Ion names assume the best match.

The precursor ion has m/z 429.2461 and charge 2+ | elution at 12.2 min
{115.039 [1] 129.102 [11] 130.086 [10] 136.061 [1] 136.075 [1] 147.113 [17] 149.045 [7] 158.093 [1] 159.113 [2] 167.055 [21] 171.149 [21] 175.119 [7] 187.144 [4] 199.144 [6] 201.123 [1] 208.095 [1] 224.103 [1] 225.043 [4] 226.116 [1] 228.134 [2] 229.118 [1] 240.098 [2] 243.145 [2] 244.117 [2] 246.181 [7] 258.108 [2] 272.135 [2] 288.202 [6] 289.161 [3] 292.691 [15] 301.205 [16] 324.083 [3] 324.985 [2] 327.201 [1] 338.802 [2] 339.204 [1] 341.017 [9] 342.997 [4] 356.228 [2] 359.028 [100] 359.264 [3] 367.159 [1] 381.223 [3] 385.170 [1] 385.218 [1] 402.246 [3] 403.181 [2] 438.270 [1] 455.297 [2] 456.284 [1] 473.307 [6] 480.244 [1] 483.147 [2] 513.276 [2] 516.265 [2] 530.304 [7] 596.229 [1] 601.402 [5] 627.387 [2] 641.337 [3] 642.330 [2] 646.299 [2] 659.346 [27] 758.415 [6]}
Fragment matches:
* 158.093 = y1-NH3
* 171.149 = a2
* 175.119 = y1
* 199.144 = b2
* 272.135 = y2-NH3
* 289.161 = y2
* 385.218 = y3-NH3
* 402.246 = y3
* 513.276 = y4-NH3
* 530.304 = y4
* 641.337 = y5-H2O
* 659.346 = y5
* 758.415 = y6
Rank 1: VVEQINR
Estimated confidence: secure
Alternatives: none
Bond coverage: 6 of 6
Measured neutral mass: 856.478 Da

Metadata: The proteins had been digested by trypsin. Peptides were fragmented with HCD and the spectra were recorded on Q Exactive.